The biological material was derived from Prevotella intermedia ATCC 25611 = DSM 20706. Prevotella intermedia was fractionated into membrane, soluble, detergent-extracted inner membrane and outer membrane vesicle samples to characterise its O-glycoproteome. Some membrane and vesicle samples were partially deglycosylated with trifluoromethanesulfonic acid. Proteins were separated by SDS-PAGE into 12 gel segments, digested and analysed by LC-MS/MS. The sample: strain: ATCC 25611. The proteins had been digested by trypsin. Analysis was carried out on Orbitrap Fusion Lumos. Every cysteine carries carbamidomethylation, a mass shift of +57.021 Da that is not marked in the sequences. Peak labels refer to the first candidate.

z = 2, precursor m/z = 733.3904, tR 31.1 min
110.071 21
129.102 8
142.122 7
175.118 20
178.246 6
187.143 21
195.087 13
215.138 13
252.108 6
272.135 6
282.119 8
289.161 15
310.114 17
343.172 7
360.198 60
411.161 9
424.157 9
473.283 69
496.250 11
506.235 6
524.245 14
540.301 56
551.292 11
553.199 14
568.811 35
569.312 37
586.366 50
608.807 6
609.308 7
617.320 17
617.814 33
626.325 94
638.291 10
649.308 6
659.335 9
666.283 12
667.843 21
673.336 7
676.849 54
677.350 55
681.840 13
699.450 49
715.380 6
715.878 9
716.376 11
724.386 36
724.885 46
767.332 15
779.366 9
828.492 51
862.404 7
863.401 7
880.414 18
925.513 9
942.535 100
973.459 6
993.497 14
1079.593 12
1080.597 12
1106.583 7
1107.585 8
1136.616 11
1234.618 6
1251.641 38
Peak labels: 110.071 [imm H] | 175.118 [y1+] | 187.143 [a2+] | 195.087 [int GH] | 215.138 [b2+] | 252.108 [int HN] | 272.135 [y2-NH3+] | 289.161 [y2+] | 310.114 [int N(deam)GH] | 343.172 [y3-NH3+] | 360.198 [y3+] | 411.161 [int TN(deam)GH] | 424.157 [int N(deam)GHN] | 473.283 [y4+] | 496.250 [a5+] | 506.235 [b5-H2O+] | 524.245 [b5+] | 540.301 [y9++] | 568.811 [y10++] | 569.312 [y10++ M+1] | 586.366 [y5+] | 617.320 [y11-H2O++] | 617.814 [y11-NH3++] | 626.325 [y11++] | 638.291 [b6+] | 667.843 [y12-H2O++] | 676.849 [y12++] | 677.350 [y12++ M+1] | 699.450 [y6+] | 724.386 [parent-H2O++] | 724.885 [parent-H2O++ M+1] | 767.332 [b7+] | 828.492 [y7+] | 862.404 [b8-H2O+] | 863.401 [b8-H2O+ M+1] | 880.414 [b8+] | 925.513 [y8-NH3+] | 942.535 [y8+] | 993.497 [b9+] | 1079.593 [y9+] | 1080.597 [y9+ M+1] | 1106.583 [b10+] | 1107.585 [b10+ M+1] | 1136.616 [y10+] | 1234.618 [y11-NH3+] | 1251.641 [y11+]
First choice: LTN(deam)GHNELIIANR [0.99]
Chemical formula: C62H104N20O21; Calculated mass: 1464.7685 Da; Bond coverage: 12 of 12; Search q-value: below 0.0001; Observed mass: 1464.766 Da; Order not fixed by the main ion series: none